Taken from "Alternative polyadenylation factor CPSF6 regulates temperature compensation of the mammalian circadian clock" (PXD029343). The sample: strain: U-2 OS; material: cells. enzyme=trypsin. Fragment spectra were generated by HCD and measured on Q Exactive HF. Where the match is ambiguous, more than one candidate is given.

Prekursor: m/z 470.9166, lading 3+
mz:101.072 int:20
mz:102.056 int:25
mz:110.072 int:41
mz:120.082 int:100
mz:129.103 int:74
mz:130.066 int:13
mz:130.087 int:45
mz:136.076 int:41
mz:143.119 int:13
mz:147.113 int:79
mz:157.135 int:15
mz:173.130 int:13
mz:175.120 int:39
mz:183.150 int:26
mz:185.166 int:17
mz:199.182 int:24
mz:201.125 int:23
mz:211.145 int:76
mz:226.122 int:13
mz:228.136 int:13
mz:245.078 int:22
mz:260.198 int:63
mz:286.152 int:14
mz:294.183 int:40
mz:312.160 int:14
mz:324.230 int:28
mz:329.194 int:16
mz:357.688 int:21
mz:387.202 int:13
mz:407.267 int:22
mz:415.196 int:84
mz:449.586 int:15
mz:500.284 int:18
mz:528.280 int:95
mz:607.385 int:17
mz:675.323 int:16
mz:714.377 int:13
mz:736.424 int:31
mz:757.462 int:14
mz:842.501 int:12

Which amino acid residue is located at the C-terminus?
Lysine, i.e. K.

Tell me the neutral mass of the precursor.
1409.728 Da. Working: subtract the proton mass 1.00728 from the m/z, then multiply by 3.

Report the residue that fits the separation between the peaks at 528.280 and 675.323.
With a residue mass of 147.035, methionine (M) with oxidation matches the gap of 147.043.

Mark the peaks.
{"y1": 147.113, "y2": 294.183, "y3": 407.267, "y5": 607.385, "y6": 736.424, "b2": 286.152, "b3": 415.196, "b4": 528.280, "b5": 675.323, "y1-H2O": 129.103, "y1-NH3": 130.087, "a3": 387.202, "a4": 500.284, "p-CH4SO^3": 449.586, "internal-SI-CO": 173.130, "internal-SI": 201.125, "imm(E)": 102.056, "imm(F)": 120.082}

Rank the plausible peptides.
REEIM[Oxidation]ESILFK
Certainty: 0.99

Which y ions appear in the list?
y1, y2, y3, y5 and y6.

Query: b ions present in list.
b2, b3, b4 and b5.

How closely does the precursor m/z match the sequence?
Computed m/z 470.9148, giving +3.9 ppm error.